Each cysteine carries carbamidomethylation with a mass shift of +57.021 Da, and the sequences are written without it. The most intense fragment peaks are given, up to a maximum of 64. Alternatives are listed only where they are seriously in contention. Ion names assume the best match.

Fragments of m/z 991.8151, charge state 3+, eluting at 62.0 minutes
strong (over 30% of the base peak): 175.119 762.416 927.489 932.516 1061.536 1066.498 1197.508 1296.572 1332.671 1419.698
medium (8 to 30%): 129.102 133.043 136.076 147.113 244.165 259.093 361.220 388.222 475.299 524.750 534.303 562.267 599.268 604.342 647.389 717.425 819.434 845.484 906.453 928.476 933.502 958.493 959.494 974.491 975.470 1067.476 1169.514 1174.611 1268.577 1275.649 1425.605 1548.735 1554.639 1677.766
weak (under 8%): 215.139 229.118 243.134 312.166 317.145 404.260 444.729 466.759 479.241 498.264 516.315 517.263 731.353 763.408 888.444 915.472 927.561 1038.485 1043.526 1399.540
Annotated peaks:
133.043	C(cam) immonium
136.076	Y immonium
175.119	y1
404.260	y3
444.729	b8-H2O^2+
466.759	y8^2+
475.299	y4
524.750	b9-H2O^2+
534.303	b4
599.268	b10^2+
604.342	y5
647.389	b5
717.425	y6
762.416	b6
819.434	b7
845.484	y7
932.516	y8
1066.498	b9
Peptide matches:
* RTYLLDGSCMVEESGTLESQLEATKR, probability 0.99
Modified residues: only the fixed ones; Chemical formula: C123H205N35O46S2; Calculated monoisotopic mass: 2972.4219 Da; Precursor mass error: +0.5 ppm; Backbone bonds with an ion: 13 of 25; Protein: Spectrin alpha chain, non-erythrocytic 1 (SPTAN1, Q13813)

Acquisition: The sample was obtained from Homo sapiens. Fragmentation by HCD.